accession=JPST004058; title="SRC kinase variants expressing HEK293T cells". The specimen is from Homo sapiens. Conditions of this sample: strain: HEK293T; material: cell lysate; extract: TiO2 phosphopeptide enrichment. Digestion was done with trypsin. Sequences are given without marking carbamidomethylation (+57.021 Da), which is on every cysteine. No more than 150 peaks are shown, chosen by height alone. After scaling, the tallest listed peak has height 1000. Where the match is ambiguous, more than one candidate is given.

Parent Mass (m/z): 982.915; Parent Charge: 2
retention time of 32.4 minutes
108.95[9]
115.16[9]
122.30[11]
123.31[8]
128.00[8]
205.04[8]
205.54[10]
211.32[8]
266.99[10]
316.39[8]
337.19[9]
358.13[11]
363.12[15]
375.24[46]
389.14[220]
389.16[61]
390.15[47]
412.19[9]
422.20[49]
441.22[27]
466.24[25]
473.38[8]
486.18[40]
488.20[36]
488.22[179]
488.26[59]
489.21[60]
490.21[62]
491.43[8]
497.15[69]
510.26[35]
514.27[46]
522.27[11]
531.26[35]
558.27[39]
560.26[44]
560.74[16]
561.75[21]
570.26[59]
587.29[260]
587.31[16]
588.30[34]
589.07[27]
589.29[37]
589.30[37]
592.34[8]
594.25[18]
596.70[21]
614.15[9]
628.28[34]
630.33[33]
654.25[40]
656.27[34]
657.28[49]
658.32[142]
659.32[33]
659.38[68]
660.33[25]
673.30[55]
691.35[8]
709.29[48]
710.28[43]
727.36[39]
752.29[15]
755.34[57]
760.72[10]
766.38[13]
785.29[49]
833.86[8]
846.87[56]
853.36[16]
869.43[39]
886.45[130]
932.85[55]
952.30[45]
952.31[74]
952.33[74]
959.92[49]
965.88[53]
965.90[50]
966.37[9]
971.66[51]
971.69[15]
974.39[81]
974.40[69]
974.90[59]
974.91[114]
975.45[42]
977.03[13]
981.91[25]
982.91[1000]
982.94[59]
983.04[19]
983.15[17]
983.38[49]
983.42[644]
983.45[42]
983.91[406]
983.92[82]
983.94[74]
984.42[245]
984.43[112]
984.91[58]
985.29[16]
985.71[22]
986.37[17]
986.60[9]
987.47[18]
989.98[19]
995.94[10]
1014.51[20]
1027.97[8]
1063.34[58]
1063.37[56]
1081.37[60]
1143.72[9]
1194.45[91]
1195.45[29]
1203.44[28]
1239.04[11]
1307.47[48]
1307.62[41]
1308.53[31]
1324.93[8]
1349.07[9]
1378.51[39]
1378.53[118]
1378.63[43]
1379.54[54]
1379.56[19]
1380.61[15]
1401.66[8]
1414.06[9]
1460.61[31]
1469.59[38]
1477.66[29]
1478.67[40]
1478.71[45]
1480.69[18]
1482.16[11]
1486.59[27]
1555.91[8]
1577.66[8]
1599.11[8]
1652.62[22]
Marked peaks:
b3+	389.14
b3+ M+1	390.15
y4+	422.20
b4+	488.22
b5-NH3+	570.26
b5+	587.29
y6+	594.25
a6+	630.33
y11++	654.25
b6+	658.32
b6+ M+1	659.32
b6+ M+2	660.33
y7+	709.29
b7-NH3+	755.34
y15++	853.36
y8+	952.31
prec-NH3++	974.39
prec-NH3++ M+1	974.90
prec++	982.91
y9-NH3+	1063.34
y12+	1378.53
y12+ M+1	1379.54
y13-NH3+	1460.61
b12-NH3+	1469.59
b12+	1486.59
Top hit: MQEVVANLQY(ph)DDGSGMK
Reliability: very high, 99%
Chemical formula: C78H126N21O32PS2
Monoisotopic mass: 1963.8057 Da
Intensity explained: 35%
Bonds covered: 10 of 16
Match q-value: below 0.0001
Protein: DNA damage-binding protein 1 (DDB1, Q16531)
Location: 1105-1121
Stretches of unproven order: M1-Q2, N7-Q9, S14-K17